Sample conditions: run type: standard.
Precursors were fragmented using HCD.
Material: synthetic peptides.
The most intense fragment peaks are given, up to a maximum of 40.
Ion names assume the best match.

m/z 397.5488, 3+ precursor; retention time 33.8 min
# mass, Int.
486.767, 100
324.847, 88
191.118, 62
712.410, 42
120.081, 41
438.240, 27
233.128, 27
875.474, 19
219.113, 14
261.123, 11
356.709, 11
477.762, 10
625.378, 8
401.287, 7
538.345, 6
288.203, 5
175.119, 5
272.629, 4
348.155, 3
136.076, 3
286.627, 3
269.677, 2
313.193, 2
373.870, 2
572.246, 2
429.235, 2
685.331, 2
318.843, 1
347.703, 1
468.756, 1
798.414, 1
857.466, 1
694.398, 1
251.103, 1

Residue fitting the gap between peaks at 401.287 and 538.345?
The gap amounts to 137.058; the matching residue is histidine (H) at residue mass 137.059.

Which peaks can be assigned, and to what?
| m/z | ion |
|---|---|
| 175.119 | y1 |
| 288.203 | y2 |
| 401.287 | y3 |
| 538.345 | y4 |
| 269.677 | y4++ |
| 625.378 | y5 |
| 313.193 | y5++ |
| 712.410 | y6 |
| 356.709 | y6++ |
| 875.474 | y7 |
| 438.240 | y7++ |
| 486.767 | y8++ |
| 324.847 | y8+++ |
| 373.870 | y9+++ |
| 219.113 | b2 |
| 694.398 | y6-H2O |
| 347.703 | y6-H2O++ |
| 857.466 | y7-H2O |
| 429.235 | y7-H2O++ |
| 477.762 | y8-H2O++ |
| 191.118 | a2 |
| 233.128 | int. PY-CO |
| 251.103 | int. YS |
| 261.123 | int. PY |
| 348.155 | int. PYS |
| 572.246 | int. PYSSH |
| 685.331 | int. PYSSHL |
| 120.081 | imm. F |
| 136.076 | imm. Y |

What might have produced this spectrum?
AFPYSSHLIR
How sure: secure, 99%